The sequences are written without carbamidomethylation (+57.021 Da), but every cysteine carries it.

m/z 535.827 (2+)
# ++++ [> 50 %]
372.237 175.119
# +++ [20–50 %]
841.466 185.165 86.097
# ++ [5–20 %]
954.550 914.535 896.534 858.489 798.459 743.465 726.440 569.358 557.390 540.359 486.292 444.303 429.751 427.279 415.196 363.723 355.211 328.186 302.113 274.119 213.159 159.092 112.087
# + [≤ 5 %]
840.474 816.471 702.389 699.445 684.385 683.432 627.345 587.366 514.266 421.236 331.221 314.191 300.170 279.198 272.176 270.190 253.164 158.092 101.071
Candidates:
#1 VLDWIIRR [very high, 99%]
Modifications: none
Molecular formula: C50H83N15O11
Calculated monoisotopic mass: 1069.6396 Da
Bonds covered: 7 of 7
Source protein: phosphoenolpyruvate carboxykinase (GTP) (DPMN_174514, A0A9D4E6I1)
Position in protein: 556-563
Species: Dreissena polymorpha
Order not fixed by the main ion series: none
Annotated peaks: immonium L/I = 86.097; immonium R-NH3 = 112.087; y1-NH3 = 158.092; immonium W = 159.092; y1 = 175.119; a2 = 185.165; b2 = 213.159; IR internal = 270.190; WI-CO internal = 272.176; DW-CO internal = 274.119; y4++ = 279.198; WI internal = 300.170; DW internal = 302.113; y2-NH3 = 314.191; b3 = 328.186; y2 = 331.221; y5-NH3++ = 363.723; y5++ = 372.237; LDW internal = 415.196; y6-NH3++ = 421.236; y3-NH3 = 427.279; y6++ = 429.751; y3 = 444.303; y7++ = 486.292; b4 = 514.266; y4-NH3 = 540.359; y4 = 557.390; WIIR internal = 569.358; b5 = 627.345; y5-NH3 = 726.440; y5 = 743.465; y6-NH3 = 841.466; y6 = 858.489; b7 = 896.534; y7-NH3 = 954.550

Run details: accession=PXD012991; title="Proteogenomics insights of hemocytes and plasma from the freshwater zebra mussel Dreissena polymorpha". Sample organism: Dreissena polymorpha. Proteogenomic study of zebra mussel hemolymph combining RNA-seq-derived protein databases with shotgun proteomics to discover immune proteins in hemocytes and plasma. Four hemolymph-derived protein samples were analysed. enzyme=trypsin. Instrument used: Q Exactive.